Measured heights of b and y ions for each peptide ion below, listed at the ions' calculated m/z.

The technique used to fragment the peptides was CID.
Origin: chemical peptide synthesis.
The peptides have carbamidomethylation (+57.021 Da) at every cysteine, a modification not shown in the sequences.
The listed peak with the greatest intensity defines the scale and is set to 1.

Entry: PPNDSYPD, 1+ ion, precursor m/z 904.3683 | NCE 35
309.156: 0.09 b3
424.183: 0.89 b4
511.215: 0.16 b5
674.278: 1.00 b6
771.331: 0.29 b7
807.316: 0.11 y7

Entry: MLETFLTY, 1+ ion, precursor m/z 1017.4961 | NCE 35
374.174: 0.06 b3
475.222: 0.20 b4
543.281: 0.06 y4
622.291: 0.36 b5
644.329: 0.09 y5
735.375: 0.82 b6
773.372: 0.12 y6
836.422: 1.00 b7

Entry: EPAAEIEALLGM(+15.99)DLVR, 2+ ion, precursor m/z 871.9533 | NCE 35
274.187: 0.03 y2
369.177: 0.02 b4
387.271: 0.03 y3
498.219: 0.02 b5
502.298: 0.09 y4
611.304: 0.05 b6
649.334: 0.13 y5
706.355: 1.00 y6
723.387: 0.03 y13²⁺
740.346: 0.06 b7
758.906: 0.01 y14²⁺
807.432: 0.01 y15²⁺
811.383: 0.08 b8
819.439: 0.48 y7
924.467: 0.16 b9
932.523: 0.23 y8
1003.560: 0.25 y9
1037.551: 0.27 b10
1094.573: 0.06 b11
1132.603: 0.30 y10
1241.608: 0.03 b12
1245.687: 0.15 y11
1356.635: 0.02 b13
1374.730: 0.05 y12
1445.767: 0.01 y13
1469.719: 0.03 b14
1568.788: 0.04 b15

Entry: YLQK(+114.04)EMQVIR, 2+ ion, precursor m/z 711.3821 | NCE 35
277.155: 0.11 b2
288.203: 0.34 y2
387.271: 0.48 y3
388.701: 0.06 b5²⁺
405.213: 0.14 b3
509.279: 0.05 y7²⁺
515.330: 0.60 y4
573.308: 0.68 y8²⁺
624.326: 0.01 b9²⁺
629.850: 0.40 y9²⁺
646.370: 0.74 y5
647.351: 0.49 b4
775.413: 1.00 y6
776.394: 0.55 b5
907.434: 0.30 b6
1017.551: 0.83 y7
1035.493: 0.23 b7
1134.561: 0.32 b8
1145.609: 0.26 y8
1247.645: 0.50 b9

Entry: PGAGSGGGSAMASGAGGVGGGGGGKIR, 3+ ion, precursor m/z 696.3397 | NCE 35
226.119: 0.02 b3
283.140: 0.04 b4
288.203: 0.03 y2
294.185: 0.02 y6²⁺
322.696: 0.04 y7²⁺
351.206: 0.05 y8²⁺
370.172: 0.06 b5
379.717: 0.29 y9²⁺
416.298: 0.02 y3
427.194: 0.01 b6
429.251: 0.08 y10²⁺
457.762: 0.09 y11²⁺
473.319: 0.04 y4
484.215: 0.02 b7
486.273: 0.21 y12²⁺
521.791: 0.08 y13²⁺
530.341: 0.06 y5
541.237: 0.02 b8
550.302: 0.07 y14²⁺
587.362: 0.16 y6
593.818: 0.13 y15²⁺
628.269: 0.04 b9
629.337: 0.11 y16²⁺
644.384: 0.13 y7
699.306: 0.01 b10
701.405: 0.12 y8
730.375: 0.10 y18²⁺
758.427: 1.00 y9
773.891: 0.08 y19²⁺
802.402: 0.08 y20²⁺
830.346: 0.29 b11
857.495: 0.08 y10
859.424: 0.49 y22²⁺
901.383: 0.15 b12
902.940: 0.23 y23²⁺
914.517: 0.12 y11
931.450: 0.38 y24²⁺
956.950: 0.13 b26²⁺
966.969: 0.28 y25²⁺
971.538: 0.24 y12
988.415: 0.04 b13
995.480: 0.29 y26²⁺
1042.575: 0.03 y13
1045.437: 0.06 b14
1099.597: 0.06 y14
1116.474: 0.06 b15
1173.495: 0.03 b16
1186.629: 0.03 y15
1230.517: 0.13 b17
1257.666: 0.03 y16
1329.585: 0.05 b18

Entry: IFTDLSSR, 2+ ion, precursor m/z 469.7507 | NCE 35
261.160: 0.35 b2
262.151: 0.08 y2
349.183: 0.10 y3
362.207: 0.08 b3
462.267: 0.08 y4
577.294: 0.10 y5
590.318: 0.05 b5
678.342: 1.00 y6
825.410: 0.08 y7

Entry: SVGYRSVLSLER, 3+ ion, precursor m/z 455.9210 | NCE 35
187.108: 0.13 b2
244.129: 0.02 b3
252.642: 0.01 y4²⁺
304.162: 0.02 y2
309.184: 0.04 y5²⁺
375.201: 0.07 b7²⁺
402.235: 0.01 y7²⁺
417.246: 0.05 y3
431.743: 0.08 b8²⁺
475.259: 0.02 b9²⁺
504.278: 0.08 y4
561.817: 0.04 y9²⁺
563.294: 0.02 b5
590.328: 1.00 y10²⁺
617.362: 0.10 y5
639.862: 0.02 y11²⁺
749.394: 0.03 b7

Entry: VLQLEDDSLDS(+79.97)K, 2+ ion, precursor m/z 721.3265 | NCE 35
213.160: 0.04 b2
314.111: 0.03 y2
341.218: 0.15 b3
429.138: 0.04 y3
430.158: 0.03 y7²⁺
454.302: 0.07 b4
494.679: 0.04 y8²⁺
542.222: 0.04 y4
551.221: 0.03 y9²⁺
583.345: 0.08 b5
615.250: 0.22 y10²⁺
629.254: 0.15 y5
671.792: 1.00 y11²⁺
698.372: 0.21 b6
744.281: 0.07 y6
813.399: 0.05 b7
859.308: 0.20 y7
900.431: 0.02 b8
988.351: 0.19 y8
1013.515: 0.03 b9
1101.435: 0.22 y9
1128.542: 0.04 b10
1229.493: 0.01 y10
1295.540: 0.02 b11

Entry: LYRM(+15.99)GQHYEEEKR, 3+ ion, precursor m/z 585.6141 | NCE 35
175.119: 0.07 y1
303.214: 0.47 y2
427.206: 0.10 y6²⁺
432.257: 0.07 y3
451.719: 0.27 b7²⁺
495.736: 0.07 y7²⁺
533.250: 0.23 b8²⁺
559.765: 0.03 y8²⁺
561.299: 0.10 y4
580.291: 0.33 b4
597.772: 0.07 b9²⁺
662.293: 0.17 b10²⁺
690.342: 0.30 y5
726.814: 1.00 b11²⁺
739.844: 0.07 y11²⁺
765.371: 0.13 b6
790.862: 0.30 b12²⁺
853.405: 0.33 y6
902.430: 0.07 b7

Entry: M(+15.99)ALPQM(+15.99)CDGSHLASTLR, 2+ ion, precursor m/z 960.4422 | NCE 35
332.164: 0.05 b3
389.251: 0.03 y3
429.217: 0.01 b4
476.283: 0.09 y4
547.320: 0.12 y5
557.275: 0.03 b5
660.404: 0.09 y6
682.308: 0.03 y12²⁺
704.311: 0.08 b6
766.321: 0.04 b14²⁺
794.864: 1.00 y14²⁺
797.463: 0.08 y7
851.406: 0.27 y15²⁺
864.341: 0.03 b7
873.386: 0.04 b16²⁺
884.495: 0.03 y8
886.925: 0.04 y16²⁺
941.516: 0.26 y9
979.368: 0.03 b8
1056.543: 0.05 y10
1123.422: 0.01 b10
1216.574: 0.05 y11
1260.481: 0.04 b11
1363.609: 0.06 y12
1373.565: 0.06 b12
1444.602: 0.06 b13
1491.668: 0.01 y13
1531.634: 0.03 b14
1588.721: 0.31 y14
1745.766: 0.03 b16